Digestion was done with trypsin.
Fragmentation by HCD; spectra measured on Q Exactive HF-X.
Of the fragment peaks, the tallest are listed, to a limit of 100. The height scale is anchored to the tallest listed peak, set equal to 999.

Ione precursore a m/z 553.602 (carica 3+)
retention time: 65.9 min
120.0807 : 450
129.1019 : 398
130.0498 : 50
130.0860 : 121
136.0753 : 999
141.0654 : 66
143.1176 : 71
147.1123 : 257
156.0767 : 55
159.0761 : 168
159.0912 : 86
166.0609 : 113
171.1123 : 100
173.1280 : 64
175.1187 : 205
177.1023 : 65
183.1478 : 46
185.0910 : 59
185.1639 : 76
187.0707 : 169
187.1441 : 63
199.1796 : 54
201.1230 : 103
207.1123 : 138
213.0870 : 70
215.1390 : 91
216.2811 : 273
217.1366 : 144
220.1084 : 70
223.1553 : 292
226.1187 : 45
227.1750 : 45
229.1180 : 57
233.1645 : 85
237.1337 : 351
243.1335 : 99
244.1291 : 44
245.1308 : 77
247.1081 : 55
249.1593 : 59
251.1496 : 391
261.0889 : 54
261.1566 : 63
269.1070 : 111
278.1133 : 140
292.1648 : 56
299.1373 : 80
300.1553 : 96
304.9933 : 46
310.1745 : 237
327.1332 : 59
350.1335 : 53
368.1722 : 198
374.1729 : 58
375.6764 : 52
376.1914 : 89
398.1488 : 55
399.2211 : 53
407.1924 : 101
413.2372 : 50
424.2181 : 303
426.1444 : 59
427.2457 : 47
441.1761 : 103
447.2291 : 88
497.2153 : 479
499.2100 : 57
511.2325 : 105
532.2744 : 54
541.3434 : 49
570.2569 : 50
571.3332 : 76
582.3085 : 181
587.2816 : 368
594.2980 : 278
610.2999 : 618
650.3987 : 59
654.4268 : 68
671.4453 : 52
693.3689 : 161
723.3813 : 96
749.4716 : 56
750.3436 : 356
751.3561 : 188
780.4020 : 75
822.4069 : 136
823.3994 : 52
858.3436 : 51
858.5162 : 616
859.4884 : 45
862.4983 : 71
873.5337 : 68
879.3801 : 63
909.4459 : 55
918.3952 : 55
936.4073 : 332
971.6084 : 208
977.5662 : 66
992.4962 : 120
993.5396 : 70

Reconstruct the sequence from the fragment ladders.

Taking the precursor at m/z 553.602 with its charge of 3+, we get a neutral mass of 1657.784 Da.

y ladder, starting at 19.018 for water plus a proton, read from the C-terminus:
y1 147.1123: +128.0945 = K
y2 310.1745: +163.0622 = Y
y3 424.2181: +114.0436 = N
y4 587.2816: +163.0635 = Y
y5 750.3436: +163.0620 = Y
y6 879.3801: +129.0365 = E
y7 936.4073: +57.0272 = G
MH+ minus the last y ion: 722.38 = a gap, left open

Take a proton (1.007) as the start and read the b series from the N-terminus:
b2 237.1337: +236.1264 = possibly H + V (order not shown)
b3 368.1722: +131.0385 = M
b4 497.2153: +129.0431 = E
b5 610.2999: +113.0846 = L/I
b6 723.3813: +113.0814 = L/I
b7 780.4020: +57.0207 = G
b8 909.4459: +129.0439 = E

From these steps alone: <gap 236.1264>MELLGEYYNYK. Mass does not tell L from I, so L stands for either.

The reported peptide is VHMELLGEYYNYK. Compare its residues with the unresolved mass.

VH accounts for the 236.1264 gap (calc. 236.127).
The whole peptide comes to 1657.781 Da, against 1657.784 measured.

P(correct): 99%
Fragment annotation:
mz,ion
147.11,y1
310.17,y2
424.22,y3
587.28,y4
750.34,y5
375.68,y5^2
879.38,y6
936.41,y7
237.13,b2
368.17,b3
497.22,b4
610.30,b5
723.38,b6
780.40,b7
909.45,b8
129.10,y1-18
130.09,y1-17
292.16,y2-18
407.19,y3-17
570.26,y4-17
918.40,y7-18
582.31,a5
300.16,internal LGE
350.13,internal GEY
374.17,internal MEL
398.15,internal HME
413.24,internal ELLG
441.18,internal YYN
511.23,internal HMEL
136.08,Imm-Y